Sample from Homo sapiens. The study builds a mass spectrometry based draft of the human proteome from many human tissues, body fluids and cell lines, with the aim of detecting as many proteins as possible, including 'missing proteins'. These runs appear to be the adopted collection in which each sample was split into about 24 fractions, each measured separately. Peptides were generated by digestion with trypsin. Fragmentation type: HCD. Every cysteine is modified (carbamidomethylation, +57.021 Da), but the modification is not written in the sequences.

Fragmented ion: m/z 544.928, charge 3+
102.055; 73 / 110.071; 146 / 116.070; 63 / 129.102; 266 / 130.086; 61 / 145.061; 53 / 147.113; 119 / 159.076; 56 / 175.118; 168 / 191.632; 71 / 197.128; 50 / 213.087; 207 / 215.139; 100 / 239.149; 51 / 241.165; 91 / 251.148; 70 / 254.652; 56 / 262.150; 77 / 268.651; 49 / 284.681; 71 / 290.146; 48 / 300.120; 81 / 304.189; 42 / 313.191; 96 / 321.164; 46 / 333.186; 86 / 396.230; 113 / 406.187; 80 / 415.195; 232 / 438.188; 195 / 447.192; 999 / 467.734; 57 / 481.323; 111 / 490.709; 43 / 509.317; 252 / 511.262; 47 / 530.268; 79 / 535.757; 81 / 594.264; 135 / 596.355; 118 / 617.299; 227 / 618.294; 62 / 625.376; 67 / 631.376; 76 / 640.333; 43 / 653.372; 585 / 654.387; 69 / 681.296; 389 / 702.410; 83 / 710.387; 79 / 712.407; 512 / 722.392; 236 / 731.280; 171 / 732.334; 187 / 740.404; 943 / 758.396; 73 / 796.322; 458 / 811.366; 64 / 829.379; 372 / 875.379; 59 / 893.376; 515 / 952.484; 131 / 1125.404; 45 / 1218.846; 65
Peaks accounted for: 175.118 is y1 | 262.150 is y2 | 333.186 is y3 | 594.264 is y5 | 681.296 is y6 | 796.322 is y7 | 893.376 is y8 | 447.192 is y8(2+) | 490.709 is y9(2+) | 509.317 is b5 | 596.355 is b6 | 653.372 is b7 | 740.404 is b8 | 952.484 is b10 | 530.268 is y5-64 | 617.299 is y6-64 | 829.379 is y8-64 | 415.195 is y8-64(2+) | 438.188 is y8-18(2+) | 239.149 is b2-17 | 722.392 is b8-18 | 481.323 is a5 | 625.376 is a7 | 712.407 is a8 | 145.061 is internal SG | 159.076 is internal AS | 197.128 is internal PV | 213.087 is internal PD | 300.120 is internal SPD
Interpretation: VRGPVSGSPDSM[+15.9949]NASR
Confidence in the match: confident
Mods: oxidation on M12
Theoretical neutral mass: 1631.7686 Da
Bonds covered: 10 of 15
Source protein: Inhibitor of nuclear factor kappa-B kinase subunit beta (IKBKB, O14920)
Residues whose order the peaks leave open: V1-V5, M12-N13